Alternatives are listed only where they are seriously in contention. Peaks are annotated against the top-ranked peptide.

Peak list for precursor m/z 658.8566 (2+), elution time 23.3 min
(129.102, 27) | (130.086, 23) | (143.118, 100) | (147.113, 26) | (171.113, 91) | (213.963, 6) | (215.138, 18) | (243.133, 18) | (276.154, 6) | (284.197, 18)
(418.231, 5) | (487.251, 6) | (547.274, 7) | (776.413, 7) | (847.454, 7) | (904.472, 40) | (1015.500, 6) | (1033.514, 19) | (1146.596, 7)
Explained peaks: y1 +K (147.113); y2 +E (276.154); y4 +AA (418.231); y5 +E (547.274); y7 +TK (776.413); y8 +A (847.454); y9 +G (904.472); y10 +E (1033.514); y11 +L (1146.596); b2 +AV (171.113); b3 +L (284.197); y1-H2O (129.102); y1-NH3 (130.086); y10-H2O (1015.500); a2 (143.118); internal-LE-CO (215.138); internal-LE (243.133)
Peptide call: AVLEGATKEAAEK - 0.99
PTMs: none | Calculated monoisotopic mass: 1315.6983 Da | Matched intensity: 97% | Bond coverage: 9 of 12 | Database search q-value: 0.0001 | Order taken from the database: A1-V2, T7-K8

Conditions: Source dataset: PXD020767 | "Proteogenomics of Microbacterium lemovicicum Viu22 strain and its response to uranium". Organism of origin: Microbacterium sp. LEw-1055. Experimental condition: strain: Viu22. The protease here was trypsin. Instrument: Q Exactive HF.